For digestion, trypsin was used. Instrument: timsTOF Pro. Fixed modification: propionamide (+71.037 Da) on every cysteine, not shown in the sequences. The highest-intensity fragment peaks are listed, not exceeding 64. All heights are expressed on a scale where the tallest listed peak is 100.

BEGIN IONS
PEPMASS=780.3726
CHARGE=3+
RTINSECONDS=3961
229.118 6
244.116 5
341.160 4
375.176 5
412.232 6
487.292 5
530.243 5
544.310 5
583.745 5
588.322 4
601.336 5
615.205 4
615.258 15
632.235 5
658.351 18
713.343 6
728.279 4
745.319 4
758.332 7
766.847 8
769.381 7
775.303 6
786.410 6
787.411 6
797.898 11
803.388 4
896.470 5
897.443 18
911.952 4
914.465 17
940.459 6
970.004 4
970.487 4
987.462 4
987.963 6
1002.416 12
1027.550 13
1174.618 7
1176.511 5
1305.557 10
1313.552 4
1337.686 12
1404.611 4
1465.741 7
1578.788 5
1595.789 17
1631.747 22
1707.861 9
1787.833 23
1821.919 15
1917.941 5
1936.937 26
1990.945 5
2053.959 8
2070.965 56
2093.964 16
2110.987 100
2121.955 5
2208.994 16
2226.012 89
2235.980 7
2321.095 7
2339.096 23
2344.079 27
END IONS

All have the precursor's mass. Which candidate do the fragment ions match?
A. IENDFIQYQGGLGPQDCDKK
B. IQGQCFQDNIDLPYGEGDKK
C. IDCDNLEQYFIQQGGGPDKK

Answer: C
Ion types: b and y; matched: 1 for A, 1 for B and 20 for C.

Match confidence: high, 99%
Ion assignments:
| m/z | ion |
|---|---|
| 487.292 | y_4 |
| 544.310 | y_5 +G |
| 601.336 | y_6 +G |
| 658.351 | y_7 +G |
| 786.410 | y_8 +Q |
| 914.465 | y_9 +Q |
| 1027.550 | y_10 +I |
| 1174.618 | y_11 +F |
| 1337.686 | y_12 +Y |
| 1465.741 | y_13 +Q |
| 797.898 | y_14++ +E |
| 1707.861 | y_15 +L |
| 1821.919 | y_16 +N |
| 1936.937 | y_17 +D |
| 2110.987 | y_18 +C |
| 2226.012 | y_19 +D |
| 229.118 | b_2 +ID |
| 632.235 | b_5 +CDN |
| 745.319 | b_6 +L |
| 1002.416 | b_8 +EQ |
| 769.381 | y_8-NH3 |
| 896.470 | y_9-H2O |
| 897.443 | y_9-NH3 |
| 2093.964 | y_18-NH3 |
| 2208.994 | y_19-NH3 |
| 615.205 | b_5-NH3 |
| 2339.096 | prec |